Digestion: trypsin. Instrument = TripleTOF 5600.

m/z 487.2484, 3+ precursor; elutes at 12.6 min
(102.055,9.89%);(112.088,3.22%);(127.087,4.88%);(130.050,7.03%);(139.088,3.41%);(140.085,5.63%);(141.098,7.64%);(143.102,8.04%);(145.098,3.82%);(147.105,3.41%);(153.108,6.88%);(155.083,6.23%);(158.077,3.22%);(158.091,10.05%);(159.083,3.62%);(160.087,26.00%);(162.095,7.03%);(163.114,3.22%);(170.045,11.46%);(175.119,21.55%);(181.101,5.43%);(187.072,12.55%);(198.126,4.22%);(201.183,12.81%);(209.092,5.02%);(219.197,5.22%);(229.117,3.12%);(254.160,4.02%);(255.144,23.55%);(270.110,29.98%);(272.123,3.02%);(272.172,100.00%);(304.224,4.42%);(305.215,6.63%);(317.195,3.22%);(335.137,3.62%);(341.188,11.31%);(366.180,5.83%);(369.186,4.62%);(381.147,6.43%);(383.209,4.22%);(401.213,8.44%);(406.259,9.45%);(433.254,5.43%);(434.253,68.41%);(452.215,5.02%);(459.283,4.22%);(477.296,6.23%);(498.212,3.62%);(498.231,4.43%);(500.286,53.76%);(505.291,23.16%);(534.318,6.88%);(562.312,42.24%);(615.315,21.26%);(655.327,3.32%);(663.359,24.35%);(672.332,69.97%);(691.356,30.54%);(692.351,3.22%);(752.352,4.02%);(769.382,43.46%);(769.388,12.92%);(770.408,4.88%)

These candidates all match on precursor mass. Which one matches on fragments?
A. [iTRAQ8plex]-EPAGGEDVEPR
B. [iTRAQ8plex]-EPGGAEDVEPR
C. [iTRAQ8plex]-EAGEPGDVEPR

Answer: C, [iTRAQ8plex]-EAGEPGDVEPR. Matching the b and y ions to the spectrum gives 6 for A, 6 for B and 11 for C.

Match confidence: very strong, 99%
Labelled peaks:
y1 175.119
y2 272.172
y3 401.213
y4 500.286
y5 615.315
y6 672.332
y7 769.382
b1 434.253
b2 505.291
b3 562.312
b4 691.356
y1-NH3 158.091
y2-H2O 254.160
y2-NH3 255.144
y3-H2O 383.209
y7-NH3 752.352
b5-H2O 770.408
a1 406.259
a2 477.296
a3 534.318
a4 663.359
internal GE 187.072
internal VE 229.117
internal PGD 270.110
internal GDV 272.123
imm(E) 102.055
imm(R-NH3) 112.088
intact tag 305.215